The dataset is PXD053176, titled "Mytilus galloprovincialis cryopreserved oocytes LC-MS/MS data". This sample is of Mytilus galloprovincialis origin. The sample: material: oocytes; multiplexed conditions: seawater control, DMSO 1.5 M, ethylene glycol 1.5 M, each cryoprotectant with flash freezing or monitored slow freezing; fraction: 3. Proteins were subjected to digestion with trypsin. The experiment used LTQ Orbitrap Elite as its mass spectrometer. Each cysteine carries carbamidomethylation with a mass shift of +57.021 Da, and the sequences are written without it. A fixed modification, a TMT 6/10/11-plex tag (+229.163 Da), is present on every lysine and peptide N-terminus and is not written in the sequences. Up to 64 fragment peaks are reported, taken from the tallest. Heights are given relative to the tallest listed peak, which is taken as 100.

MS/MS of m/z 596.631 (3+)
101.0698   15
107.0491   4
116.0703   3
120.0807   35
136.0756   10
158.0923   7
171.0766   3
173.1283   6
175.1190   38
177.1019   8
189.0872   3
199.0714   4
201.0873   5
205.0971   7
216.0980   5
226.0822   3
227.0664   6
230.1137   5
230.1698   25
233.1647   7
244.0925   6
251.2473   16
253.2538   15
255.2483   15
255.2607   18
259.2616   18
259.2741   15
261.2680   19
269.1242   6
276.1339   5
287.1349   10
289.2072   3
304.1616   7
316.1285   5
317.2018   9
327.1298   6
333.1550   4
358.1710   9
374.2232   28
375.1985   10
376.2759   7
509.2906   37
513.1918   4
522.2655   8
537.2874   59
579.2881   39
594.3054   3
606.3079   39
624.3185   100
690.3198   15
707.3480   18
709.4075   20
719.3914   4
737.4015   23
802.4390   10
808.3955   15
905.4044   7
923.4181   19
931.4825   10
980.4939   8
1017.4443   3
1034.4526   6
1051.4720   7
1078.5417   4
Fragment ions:
ion	m/z
y(1)+ +R	175.1190
y(2)+ +E	304.1616
y(3)+ +A	375.1985
y(4)+ +F	522.2655
y(5)+ +G	579.2881
y(6)+ +Q	707.3480
y(7)+ +T	808.3955
y(8)+ +D	923.4181
y(9)+ +Q	1051.4720
b(1)+ +S	317.2018
b(2)+ +G	374.2232
b(3)+ +Y	537.2874
b(4)+ +S	624.3185
b(5)+ +L	737.4015
b(7)+ +QD	980.4939
y(1)-NH3+	158.0923
y(2)-NH3+	287.1349
y(3)-NH3+	358.1710
y(6)-NH3+	690.3198
y(8)-H2O+	905.4044
y(9)-NH3+	1034.4526
b(4)-H2O+	606.3079
b(5)-H2O+	719.3914
a(1)+	289.2072
a(3)+	509.2906
a(5)+	709.4075
internal-GF-CO	177.1019
internal-AE	201.0873
internal-GF	205.0971
internal-QD-CO	216.0980
internal-TQ	230.1137
internal-QD	244.0925
internal-GFA	276.1339
internal-QGF	333.1550
imm(Q)	101.0698
imm(F)	120.0807
imm(Y)	136.0756
whole tag	230.1698
Best candidate: SGYSLQDTQGFAER
Assignment confidence: near certain
Competing matches: -
Molecular formula: C74[13C]4H119N20[15N]O27
Theoretical neutral mass: 1786.8689 Da
Intensity explained: 76%
Cleavages seen: 13 of 13
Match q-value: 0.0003
Order not fixed by the main ion series: none